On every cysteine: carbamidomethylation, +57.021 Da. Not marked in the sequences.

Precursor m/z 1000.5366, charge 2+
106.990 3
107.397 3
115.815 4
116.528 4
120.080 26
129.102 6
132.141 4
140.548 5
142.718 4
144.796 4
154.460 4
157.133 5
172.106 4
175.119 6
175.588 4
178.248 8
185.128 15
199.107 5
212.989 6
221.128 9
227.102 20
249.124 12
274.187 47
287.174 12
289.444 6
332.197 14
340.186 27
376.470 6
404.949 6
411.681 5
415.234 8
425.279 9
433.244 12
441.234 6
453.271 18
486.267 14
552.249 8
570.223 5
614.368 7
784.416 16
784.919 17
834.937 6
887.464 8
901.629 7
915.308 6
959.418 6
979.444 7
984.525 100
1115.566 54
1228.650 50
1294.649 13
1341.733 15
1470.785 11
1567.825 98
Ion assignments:
ion	m/z
y1	175.119
y2	274.187
y4	486.267
y8	984.525
y9	1115.566
y10	1228.650
y11	1341.733
y12	1470.785
y13	1567.825
y13²⁺	784.416
y14²⁺	834.937
b2	185.128
b3	332.197
b4	433.244
b4-H2O	415.234
a2	157.133
int(TP)	199.107
int(FT-CO)	221.128
int(PE)	227.102
int(FT)	249.124
int(PEI)	340.186
int(TPEI)	441.234
int(PEII)	453.271
imm F	120.080
y13²⁺+i	784.919
Suggested sequence: LAFTPEIIMPSWKPDVR - confident, 99%
Intensity explained: 78%
Bond coverage: 11 of 16
Observed mass: 1999.059 Da
Residues the ladder does not order: L1-A2, P10-K13, P14-D15

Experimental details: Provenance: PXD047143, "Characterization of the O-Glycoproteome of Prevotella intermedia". Source organism: Prevotella intermedia ATCC 25611 = DSM 20706. The sample: strain: ATCC 25611. Peptides were generated by digestion with trypsin. Source instrument: Orbitrap Fusion Lumos.